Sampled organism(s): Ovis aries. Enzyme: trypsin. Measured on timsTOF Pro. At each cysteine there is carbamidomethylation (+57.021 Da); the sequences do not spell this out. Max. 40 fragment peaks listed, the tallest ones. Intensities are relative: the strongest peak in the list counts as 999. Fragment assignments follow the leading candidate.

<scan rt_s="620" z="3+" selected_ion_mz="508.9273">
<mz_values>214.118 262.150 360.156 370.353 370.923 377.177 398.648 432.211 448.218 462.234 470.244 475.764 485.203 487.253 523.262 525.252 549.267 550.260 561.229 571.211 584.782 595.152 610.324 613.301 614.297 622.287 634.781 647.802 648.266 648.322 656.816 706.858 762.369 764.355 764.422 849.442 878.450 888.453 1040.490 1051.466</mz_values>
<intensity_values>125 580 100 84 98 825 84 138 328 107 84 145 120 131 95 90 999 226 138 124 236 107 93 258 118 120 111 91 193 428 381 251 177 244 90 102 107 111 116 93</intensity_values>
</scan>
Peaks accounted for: y2 +SR 262.150 | y3 +N[+0.9840] 377.177 | y4 +A 448.218 | y5 +T 549.267 | y6 +V 648.322 | y7 +N 762.369 | y10++ +KDY 584.782 | y11++ +G 613.301 | y12++ +S 656.816 | y3-NH3 360.156 | y12-H2O++ 647.802 | int. NV 214.118
Potential peptides:
- IVSGKDYNVTAN[+0.9840]SR (very high, 99%)
Molecular formula: C64H105N19O24; Theoretical neutral mass: 1523.7580 Da; Precursor mass error: +1.4 ppm; Intensity explained: 56%; Measured neutral mass: 1523.760 Da; Order taken from the database: I1-V2, K5-Y7, S13-R14